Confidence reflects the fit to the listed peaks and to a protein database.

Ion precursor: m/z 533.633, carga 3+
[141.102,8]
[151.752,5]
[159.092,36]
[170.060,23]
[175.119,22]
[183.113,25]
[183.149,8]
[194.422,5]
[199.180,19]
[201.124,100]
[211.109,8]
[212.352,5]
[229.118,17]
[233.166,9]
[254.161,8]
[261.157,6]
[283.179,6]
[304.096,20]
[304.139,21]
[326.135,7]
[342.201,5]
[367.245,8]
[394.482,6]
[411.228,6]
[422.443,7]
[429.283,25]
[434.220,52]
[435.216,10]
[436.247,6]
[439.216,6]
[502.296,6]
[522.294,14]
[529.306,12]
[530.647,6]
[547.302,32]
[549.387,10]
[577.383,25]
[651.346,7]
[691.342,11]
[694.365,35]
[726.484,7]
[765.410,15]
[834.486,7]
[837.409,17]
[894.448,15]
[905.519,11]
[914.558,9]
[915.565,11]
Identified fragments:
175.119  y1
254.161  b2
367.245  b3
434.220  y4
439.216  y8-NH3^2
547.302  y5
549.387  a5
577.383  b5
694.365  y6
765.410  y7
834.486  b7
894.448  y8
905.519  b8
Peptide: PRLPIQEAFLGAMR (prob. 0.99)
PTMs: none | Elemental formula: C72H119N21O18S | Share of listed intensity explained: 33% | Bond coverage: 9 of 13 | From protein: Plasma serine protease inhibitor (SERPINA5, Q9N2I2) | Protein positions: 133-146 | Species: Bos taurus | Measured neutral mass: 1597.877 Da | Stretches of unproven order: P1-R2, P4-I5, G11-M13

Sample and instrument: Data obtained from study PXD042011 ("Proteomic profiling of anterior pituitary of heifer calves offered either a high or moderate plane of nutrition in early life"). The biological material was derived from Bos taurus. The sample: material: anterior pituitary; time: 21 weeks of age. Digestion enzyme: trypsin. Instrument and fragmentation method: Q Exactive HF, HCD.